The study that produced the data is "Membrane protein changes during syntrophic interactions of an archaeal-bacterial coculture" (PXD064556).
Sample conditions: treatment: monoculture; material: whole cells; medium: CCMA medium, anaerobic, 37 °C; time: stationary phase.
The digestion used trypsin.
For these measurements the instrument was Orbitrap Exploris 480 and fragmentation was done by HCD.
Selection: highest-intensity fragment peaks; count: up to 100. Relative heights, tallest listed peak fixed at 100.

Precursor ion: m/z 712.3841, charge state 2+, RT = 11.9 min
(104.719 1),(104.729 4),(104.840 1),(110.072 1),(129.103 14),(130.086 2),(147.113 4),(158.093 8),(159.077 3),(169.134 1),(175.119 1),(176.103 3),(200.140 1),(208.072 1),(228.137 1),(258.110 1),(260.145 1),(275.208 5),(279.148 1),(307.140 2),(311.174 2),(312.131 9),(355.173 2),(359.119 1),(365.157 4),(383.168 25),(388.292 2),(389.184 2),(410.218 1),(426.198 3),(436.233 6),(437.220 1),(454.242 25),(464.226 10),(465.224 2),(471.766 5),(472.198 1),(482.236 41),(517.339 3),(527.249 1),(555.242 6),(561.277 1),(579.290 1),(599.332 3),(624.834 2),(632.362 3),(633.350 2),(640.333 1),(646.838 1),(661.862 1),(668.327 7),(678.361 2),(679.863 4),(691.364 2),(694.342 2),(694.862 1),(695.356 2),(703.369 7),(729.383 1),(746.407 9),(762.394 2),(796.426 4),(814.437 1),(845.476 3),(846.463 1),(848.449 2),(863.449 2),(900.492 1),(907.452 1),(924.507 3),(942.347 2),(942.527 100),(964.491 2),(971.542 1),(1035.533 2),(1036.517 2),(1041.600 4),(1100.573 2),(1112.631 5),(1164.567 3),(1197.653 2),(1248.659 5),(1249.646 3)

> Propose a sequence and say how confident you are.
TGH[Oxidation]AVPVNDEIKK (90%)

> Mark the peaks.
y8 942.527
b5 482.236
a5 454.242
b4 383.168
y1-H2O 129.103
b5-H2O 464.226
b3 312.131
y6 746.407
int. PVNDEI 668.327
precursor-H2O(2+) 703.369
int. PVNDE 555.242
y10 1112.631
y11-NH3 1248.659
y2 275.208
y8(2+) 471.766
y9 1041.600
b4-H2O 365.157
y1 147.113
y8-H2O 924.507
y4 517.339
b2 159.077
y5 632.362
int. PVND 426.198
y7 845.476
y11-NH3(2+) 624.834
y3 388.292
a4 355.173
b7 678.361
y11(2+) 633.350
int. PVN 311.174
y1-NH3 130.086
H immonium 110.072
y12(2+) 661.862
int. NDE 359.119
b6 579.290
y6-NH3 729.383
b6-H2O 561.277

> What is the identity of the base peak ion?
The m/z 942.527 peak is y8, meaning the last 8 residues (PVNDEIKK), charge 1+.

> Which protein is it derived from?
H(2)/formate:CoB-CoM heterodisulfide,ferredoxin reductase subunit C1 (hdrC1, Q6LY39, Methanococcus maripaludis), residues 124 to 136.

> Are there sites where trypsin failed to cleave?
The sequence shows 1: after K12.